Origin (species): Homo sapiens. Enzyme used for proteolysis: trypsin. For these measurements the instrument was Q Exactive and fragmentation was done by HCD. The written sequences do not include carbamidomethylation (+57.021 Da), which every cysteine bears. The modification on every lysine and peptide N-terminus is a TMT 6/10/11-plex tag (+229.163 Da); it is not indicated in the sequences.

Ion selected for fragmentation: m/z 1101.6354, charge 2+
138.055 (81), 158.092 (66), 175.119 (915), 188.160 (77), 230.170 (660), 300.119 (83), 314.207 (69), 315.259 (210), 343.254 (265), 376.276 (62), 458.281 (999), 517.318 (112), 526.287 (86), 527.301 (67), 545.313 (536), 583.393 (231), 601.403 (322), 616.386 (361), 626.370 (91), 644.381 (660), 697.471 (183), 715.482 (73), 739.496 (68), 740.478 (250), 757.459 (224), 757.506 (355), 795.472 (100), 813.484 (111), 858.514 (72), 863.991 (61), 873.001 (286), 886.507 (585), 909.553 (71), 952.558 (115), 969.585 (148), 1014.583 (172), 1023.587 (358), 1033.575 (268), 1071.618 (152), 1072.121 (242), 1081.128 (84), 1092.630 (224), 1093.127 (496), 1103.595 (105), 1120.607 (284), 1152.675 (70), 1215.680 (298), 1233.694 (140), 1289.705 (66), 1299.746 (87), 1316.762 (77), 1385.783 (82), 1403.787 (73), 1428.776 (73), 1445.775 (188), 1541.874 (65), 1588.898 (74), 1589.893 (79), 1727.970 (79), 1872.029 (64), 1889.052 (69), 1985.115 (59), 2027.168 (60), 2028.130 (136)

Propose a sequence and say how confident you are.
1. LDSVIEFSIPDSLLIRR [near certain]

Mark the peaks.
y_1-NH3 at 158.09, y_1 at 175.12, whole tag at 230.17, int. PDS at 300.12, int. SLL at 314.21, a_1 at 315.26, b_1 at 343.25, b_2 at 458.28, a_3 at 517.32, int. PDSLL at 526.29, b_3-H2O at 527.30, b_3 at 545.31, a_4 at 616.39, b_4-H2O at 626.37, b_4 at 644.38, y_6-H2O at 739.50, y_6-NH3 at 740.48, b_5 at 757.46, y_6 at 757.51, a_6 at 858.51, y_15-H2O(2+) at 863.99, y_15(2+) at 873.00, b_6 at 886.51, y_8-NH3 at 952.56, y_8 at 969.59, b_16(2+) at 1014.58, b_7 at 1033.58, p-H2O(2+) at 1092.63, p-NH3(2+) at 1093.13, b_8 at 1120.61, y_10-NH3 at 1152.68, b_9-H2O at 1215.68, b_9 at 1233.69, y_11-NH3 at 1299.75, y_11 at 1316.76, y_12-NH3 at 1428.78, b_11 at 1445.78, y_13-NH3 at 1541.87, y_15-NH3 at 1727.97

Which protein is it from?
Adenylate kinase 2, mitochondrial (AK2, P54819), residues 122 to 138.